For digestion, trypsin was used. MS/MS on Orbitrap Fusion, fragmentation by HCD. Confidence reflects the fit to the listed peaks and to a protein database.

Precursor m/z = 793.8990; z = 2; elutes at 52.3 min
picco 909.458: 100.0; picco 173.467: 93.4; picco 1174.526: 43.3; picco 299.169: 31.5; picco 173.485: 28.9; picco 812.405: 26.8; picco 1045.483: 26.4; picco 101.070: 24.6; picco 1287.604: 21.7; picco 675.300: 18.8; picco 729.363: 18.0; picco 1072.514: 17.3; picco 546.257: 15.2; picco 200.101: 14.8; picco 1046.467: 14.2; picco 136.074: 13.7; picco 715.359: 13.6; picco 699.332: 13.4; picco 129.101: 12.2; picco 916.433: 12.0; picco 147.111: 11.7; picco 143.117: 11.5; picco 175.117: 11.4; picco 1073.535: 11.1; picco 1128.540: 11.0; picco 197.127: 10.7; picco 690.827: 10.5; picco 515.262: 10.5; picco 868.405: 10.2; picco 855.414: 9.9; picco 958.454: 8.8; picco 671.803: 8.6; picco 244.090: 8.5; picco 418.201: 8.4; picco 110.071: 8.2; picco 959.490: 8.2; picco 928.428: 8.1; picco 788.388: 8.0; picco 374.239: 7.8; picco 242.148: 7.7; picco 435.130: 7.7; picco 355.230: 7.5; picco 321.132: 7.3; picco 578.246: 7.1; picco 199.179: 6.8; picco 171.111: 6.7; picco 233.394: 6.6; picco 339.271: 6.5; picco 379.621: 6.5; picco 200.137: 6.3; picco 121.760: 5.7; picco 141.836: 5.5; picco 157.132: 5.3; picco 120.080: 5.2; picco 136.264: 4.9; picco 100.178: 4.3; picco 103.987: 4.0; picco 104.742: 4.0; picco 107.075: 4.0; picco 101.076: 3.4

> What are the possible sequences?
LLQC[+57.0215]YPPPEDGAVK
Probability correct: 0.98
Not ruled out: none

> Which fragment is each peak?
101.07 [Imm-Q]; 129.10 [y1-H2O]; 136.07 [Imm-Y]; 147.11 [y1]; 199.18 [a2]; 244.09 [DGA internal]; 355.23 [b3]; 374.24 [y4]; 515.26 [b4]; 671.80 [y12-H2O^2]; 715.36 [y7]; 812.41 [y8]; 855.41 [b7-NH3]; 909.46 [y9]; 1072.51 [y10]
Probably co-isolated: VAQLEEQLEQENR [z=2] - 171.11 [b2]; 175.12 [y1]; 299.17 [b3]; 418.20 [y3]; 546.26 [y4]; 675.30 [y5]; 916.43 [y7]; 1045.48 [y8]; 1174.53 [y9]; 1287.60 [y10]